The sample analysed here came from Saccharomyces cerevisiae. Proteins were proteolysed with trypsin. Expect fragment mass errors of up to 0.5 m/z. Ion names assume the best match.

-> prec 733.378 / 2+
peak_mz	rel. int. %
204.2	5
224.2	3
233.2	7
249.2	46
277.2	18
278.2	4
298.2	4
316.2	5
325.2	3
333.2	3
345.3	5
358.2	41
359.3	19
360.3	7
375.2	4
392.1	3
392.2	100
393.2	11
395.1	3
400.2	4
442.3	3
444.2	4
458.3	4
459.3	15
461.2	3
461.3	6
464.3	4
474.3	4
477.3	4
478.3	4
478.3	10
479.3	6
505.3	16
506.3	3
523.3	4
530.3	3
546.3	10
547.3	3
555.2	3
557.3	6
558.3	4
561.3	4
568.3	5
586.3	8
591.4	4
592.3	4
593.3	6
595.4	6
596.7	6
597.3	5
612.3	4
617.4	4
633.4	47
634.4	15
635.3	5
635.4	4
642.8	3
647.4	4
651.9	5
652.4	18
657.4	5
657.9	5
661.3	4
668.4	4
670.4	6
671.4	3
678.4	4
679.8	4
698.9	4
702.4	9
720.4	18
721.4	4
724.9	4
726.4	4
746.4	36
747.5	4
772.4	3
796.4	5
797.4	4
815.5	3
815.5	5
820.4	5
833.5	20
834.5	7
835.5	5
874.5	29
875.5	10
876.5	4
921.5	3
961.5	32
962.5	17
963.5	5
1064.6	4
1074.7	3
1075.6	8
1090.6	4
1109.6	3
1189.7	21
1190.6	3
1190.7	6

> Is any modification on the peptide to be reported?
Negative.

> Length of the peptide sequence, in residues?
It contains 13 residues.

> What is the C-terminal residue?
K = lysine.

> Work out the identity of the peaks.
[(358.2, "y(3)"), (459.3, "y(4)"), (546.3, "y(5)"), (633.4, "y(6)"), (746.4, "y(7)"), (874.5, "y(8)"), (961.5, "y(9)"), (1074.7, "y(10)"), (1189.7, "y(11)"), (277.2, "b(2)"), (392.2, "b(3)"), (505.3, "b(4)"), (720.4, "b(6)"), (833.5, "b(7)"), (442.3, "y(4)-NH3"), (702.4, "b(6)-H2O"), (815.5, "b(7)-H2O"), (1090.6, "b(10)-H2O"), (249.2, "a(2)"), (477.3, "a(4)"), (393.2, "b(3) 13C"), (506.3, "b(4) 13C"), (547.3, "y(5) 13C"), (634.4, "y(6) 13C"), (721.4, "b(6) 13C"), (747.5, "y(7) 13C"), (834.5, "b(7) 13C"), (875.5, "y(8) 13C"), (962.5, "y(9) 13C"), (1190.6, "y(11) 13C")]

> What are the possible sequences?
YIDLSQLSSTPNK
ID confidence: confident

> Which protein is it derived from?
Mannose 6-phosphate receptor-like protein 1 (MRL1, Q06815), residues 73 to 85.

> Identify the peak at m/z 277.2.
m/z 277.2 is due to b(2), that is, the first 2 residues (YI), charge 1+.